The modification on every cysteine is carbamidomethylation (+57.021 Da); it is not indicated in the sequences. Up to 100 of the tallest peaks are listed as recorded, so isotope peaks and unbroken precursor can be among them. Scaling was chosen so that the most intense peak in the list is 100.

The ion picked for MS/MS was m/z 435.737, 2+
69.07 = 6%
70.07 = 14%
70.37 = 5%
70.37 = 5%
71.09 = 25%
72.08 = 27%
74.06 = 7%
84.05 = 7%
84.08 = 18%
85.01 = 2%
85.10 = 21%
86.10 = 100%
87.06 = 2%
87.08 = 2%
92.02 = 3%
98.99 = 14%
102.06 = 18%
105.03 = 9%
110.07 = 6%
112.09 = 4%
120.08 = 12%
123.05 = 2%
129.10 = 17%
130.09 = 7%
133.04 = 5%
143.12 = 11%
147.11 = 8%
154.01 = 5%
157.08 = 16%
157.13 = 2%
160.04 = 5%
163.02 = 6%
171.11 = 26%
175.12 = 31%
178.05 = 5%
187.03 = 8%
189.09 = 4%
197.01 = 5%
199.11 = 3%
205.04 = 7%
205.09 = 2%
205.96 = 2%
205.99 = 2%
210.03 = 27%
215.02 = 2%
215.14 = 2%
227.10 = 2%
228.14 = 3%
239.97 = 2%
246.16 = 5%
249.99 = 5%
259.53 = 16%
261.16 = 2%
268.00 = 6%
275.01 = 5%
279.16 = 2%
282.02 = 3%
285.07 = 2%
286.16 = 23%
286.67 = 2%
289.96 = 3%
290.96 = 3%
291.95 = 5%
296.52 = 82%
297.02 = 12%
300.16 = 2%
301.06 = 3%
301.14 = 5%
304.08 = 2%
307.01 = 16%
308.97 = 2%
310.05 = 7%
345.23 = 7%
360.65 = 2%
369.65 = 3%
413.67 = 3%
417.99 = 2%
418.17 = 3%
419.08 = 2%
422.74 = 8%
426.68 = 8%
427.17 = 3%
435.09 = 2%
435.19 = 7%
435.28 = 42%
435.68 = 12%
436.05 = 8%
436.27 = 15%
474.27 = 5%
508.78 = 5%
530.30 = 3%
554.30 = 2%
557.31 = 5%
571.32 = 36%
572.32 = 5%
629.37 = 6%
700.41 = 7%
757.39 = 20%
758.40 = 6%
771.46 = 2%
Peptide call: IGEPEVAR (confident)
Mods: none
Bond coverage: 7 of 7
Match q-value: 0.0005
Measured neutral mass: 869.459 Da
Order not shown by the fragments: none
Annotated peaks:
175.12  y1+
246.16  y2+
345.23  y3+
474.27  y4+
571.32  y5+
286.16  y5++
757.39  y7+
171.11  b2+
300.16  b3+
554.30  y5-NH3+
143.12  a2+
70.07  P immonium
72.08  V immonium
84.05  E-H2O immonium
86.10  L/I immonium
102.06  E immonium
112.09  R-NH3 immonium
286.67  y5++ M+1
572.32  y5+ M+1
758.40  y7+ M+1

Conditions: Digestion protease: trypsin. The data come from Q Exactive.